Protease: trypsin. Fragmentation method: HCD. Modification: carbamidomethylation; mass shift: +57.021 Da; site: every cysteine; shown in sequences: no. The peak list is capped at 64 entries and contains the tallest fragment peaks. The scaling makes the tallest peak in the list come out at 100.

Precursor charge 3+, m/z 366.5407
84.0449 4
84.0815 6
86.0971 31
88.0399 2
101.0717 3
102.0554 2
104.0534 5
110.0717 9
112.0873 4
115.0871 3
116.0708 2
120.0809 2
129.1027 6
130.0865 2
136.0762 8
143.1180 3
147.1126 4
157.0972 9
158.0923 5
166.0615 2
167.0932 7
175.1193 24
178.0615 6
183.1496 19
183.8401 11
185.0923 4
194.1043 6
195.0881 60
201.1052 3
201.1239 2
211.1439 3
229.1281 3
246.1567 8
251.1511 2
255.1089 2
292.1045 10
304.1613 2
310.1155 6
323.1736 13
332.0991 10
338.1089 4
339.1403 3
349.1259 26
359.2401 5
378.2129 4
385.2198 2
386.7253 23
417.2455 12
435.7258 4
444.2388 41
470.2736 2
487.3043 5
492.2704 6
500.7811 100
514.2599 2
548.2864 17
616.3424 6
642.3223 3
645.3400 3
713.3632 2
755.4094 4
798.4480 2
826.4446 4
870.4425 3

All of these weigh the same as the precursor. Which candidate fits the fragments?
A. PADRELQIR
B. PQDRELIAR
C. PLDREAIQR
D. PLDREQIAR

Candidate D. Matching b and y ions: 2 for A, 4 for B, 7 for C and 9 for D.

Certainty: 99%
Ions assigned: 175.1193 y1 | 246.1567 y2 | 359.2401 y3 | 487.3043 y4 | 616.3424 y5 | 386.7253 y6(2+) | 444.2388 y7(2+) | 500.7811 y8(2+) | 211.1439 b2 | 158.0923 y1-17 | 229.1281 y2-17 | 470.2736 y4-17 | 378.2129 y6-17(2+) | 870.4425 y7-17 | 435.7258 y7-17(2+) | 492.2704 y8-17(2+) | 183.1496 a2 | 385.2198 int. LDR | 514.2599 int. LDRE | 84.0449 imm. E-18 | 86.0971 imm. L/I | 88.0399 imm. D | 101.0717 imm. Q | 102.0554 imm. E | 112.0873 imm. R-17